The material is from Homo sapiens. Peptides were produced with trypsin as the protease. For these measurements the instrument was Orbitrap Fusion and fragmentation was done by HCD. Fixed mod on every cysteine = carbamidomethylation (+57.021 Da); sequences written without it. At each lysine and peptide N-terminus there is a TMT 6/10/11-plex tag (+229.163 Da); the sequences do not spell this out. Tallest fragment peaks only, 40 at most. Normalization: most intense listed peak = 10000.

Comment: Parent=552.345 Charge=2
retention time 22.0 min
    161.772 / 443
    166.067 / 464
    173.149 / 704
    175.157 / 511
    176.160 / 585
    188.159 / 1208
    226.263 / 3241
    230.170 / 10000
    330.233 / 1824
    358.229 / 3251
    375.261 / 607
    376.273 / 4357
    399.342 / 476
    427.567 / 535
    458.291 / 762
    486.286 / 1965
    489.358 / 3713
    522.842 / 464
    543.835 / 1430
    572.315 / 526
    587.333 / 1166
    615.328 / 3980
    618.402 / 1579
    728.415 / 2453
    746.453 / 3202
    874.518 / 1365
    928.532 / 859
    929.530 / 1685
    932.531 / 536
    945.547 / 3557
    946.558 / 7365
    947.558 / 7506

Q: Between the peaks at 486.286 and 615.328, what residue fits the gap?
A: The observed gap, 129.042, agrees with the residue mass of glutamate (E), 129.043.

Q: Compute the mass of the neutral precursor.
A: That works out to 1102.675 Da: (m/z − 1.00728) × 2.

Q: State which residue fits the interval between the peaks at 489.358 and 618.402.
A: A residue mass of 129.043, that of glutamate (E), matches the observed gap of 129.044.

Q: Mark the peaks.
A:
y1 +K	376.27
y2 +L	489.36
y3 +E	618.40
y5 +GA	746.45
b2 +GA	358.23
b4 +GA	486.29
b5 +E	615.33
b6 +L	728.42
a2	330.23
a4	458.29
a5	587.33
parent-NH3^2	543.84
whole tag	230.17

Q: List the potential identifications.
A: GAGAELK
Confidence: strong, 90%

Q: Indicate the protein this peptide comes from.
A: 182 kDa tankyrase-1-binding protein (TNKS1BP1, Q9C0C2), residues 702 to 708.

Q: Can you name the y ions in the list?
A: y1, y2, y3 and y5.